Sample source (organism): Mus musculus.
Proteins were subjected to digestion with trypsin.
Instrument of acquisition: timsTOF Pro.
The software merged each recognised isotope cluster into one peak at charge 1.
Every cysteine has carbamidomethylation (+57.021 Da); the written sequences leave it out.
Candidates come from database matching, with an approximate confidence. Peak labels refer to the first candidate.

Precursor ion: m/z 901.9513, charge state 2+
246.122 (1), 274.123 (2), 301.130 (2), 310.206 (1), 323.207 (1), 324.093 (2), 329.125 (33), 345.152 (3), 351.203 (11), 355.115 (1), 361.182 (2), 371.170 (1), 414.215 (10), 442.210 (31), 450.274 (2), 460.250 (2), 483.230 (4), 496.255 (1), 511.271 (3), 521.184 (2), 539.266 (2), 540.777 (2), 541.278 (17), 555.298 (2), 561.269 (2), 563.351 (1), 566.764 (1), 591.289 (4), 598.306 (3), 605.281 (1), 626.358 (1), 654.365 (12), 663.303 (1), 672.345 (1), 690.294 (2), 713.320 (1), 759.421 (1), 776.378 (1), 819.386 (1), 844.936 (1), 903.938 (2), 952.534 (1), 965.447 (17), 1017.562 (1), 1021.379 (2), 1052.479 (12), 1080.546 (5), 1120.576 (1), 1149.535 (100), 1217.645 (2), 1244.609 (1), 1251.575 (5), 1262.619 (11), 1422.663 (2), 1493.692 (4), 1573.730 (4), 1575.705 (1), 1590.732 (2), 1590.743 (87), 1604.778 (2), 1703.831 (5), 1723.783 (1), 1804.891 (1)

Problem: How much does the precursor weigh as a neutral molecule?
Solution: The m/z less the proton mass (1.00728), all multiplied by 2, is 1801.888 Da.

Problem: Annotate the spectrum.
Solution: 274.12 -> int(CL); 310.21 -> b3; 329.13 -> int(PAC); 361.18 -> y3; 442.21 -> int(IPAC); 460.25 -> y4; 483.23 -> y8++; 539.27 -> int(PACLP); 541.28 -> b5; 566.76 -> y10-NH3++; 591.29 -> y5; 654.37 -> b6; 690.29 -> int(PSPNYM); 965.45 -> y8; 1052.48 -> y9; 1149.54 -> y10; 1244.61 -> y11-H2O; 1262.62 -> y11; 1422.66 -> y12; 1493.69 -> y13; 1573.73 -> y14-NH3; 1590.74 -> y14; 1703.83 -> y15

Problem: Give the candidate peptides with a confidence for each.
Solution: {"VIPACLPSPNYMVADR": "high"}